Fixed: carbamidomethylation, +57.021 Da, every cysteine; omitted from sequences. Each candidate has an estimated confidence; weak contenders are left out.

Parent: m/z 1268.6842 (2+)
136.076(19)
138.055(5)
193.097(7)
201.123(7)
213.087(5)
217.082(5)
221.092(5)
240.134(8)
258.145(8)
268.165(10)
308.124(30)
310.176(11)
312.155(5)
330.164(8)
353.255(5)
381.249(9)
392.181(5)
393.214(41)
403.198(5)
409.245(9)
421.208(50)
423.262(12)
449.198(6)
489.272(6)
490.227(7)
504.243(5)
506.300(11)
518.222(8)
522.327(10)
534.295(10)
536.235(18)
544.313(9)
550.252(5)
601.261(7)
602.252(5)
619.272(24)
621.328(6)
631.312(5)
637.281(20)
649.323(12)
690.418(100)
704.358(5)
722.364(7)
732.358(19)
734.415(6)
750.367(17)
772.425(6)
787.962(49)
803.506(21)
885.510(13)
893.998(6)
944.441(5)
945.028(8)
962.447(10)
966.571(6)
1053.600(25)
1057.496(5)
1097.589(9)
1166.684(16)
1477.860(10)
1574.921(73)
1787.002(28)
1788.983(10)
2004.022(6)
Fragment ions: 136.076 is Imm-Y; 193.097 is int GY-28; 201.123 is b2; 213.087 is int PD; 217.082 is int DT; 221.092 is int GY; 240.134 is b3-18; 258.145 is b3; 268.165 is int LPG; 308.124 is int SGY; 310.176 is y2; 312.155 is int IDT-18; 330.164 is int IDT; 381.249 is int LPGL; 392.181 is int YID; 393.214 is a4; 403.198 is b4-18; 409.245 is int PPTI; 421.208 is b4; 423.262 is y3; 506.300 is a5; 522.327 is int PPTII; 534.295 is b5; 544.313 is int PGLLY; 621.328 is a6; 631.312 is b6-18; 649.323 is b6; 690.418 is y6; 732.358 is b7-18; 750.367 is b7; 787.962 is y14^2; 803.506 is y7; 893.998 is y16^2; 944.441 is b9-18; 962.447 is b9; 966.571 is y8; 1053.600 is y9; 1166.684 is y10; 1477.860 is y13; 1574.921 is y14; 1787.002 is y16
Interpretation: ISGYIDTPDPPTIISYLPGLLYK (prob. 0.99)
Modified residues: none
Elemental formula: C121H186N24O35
Error: +1.0 ppm
Taxon: Homo sapiens
Measured neutral mass: 2535.354 Da

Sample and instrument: Sampled organism(s): Homo sapiens. Fragmentation type: HCD.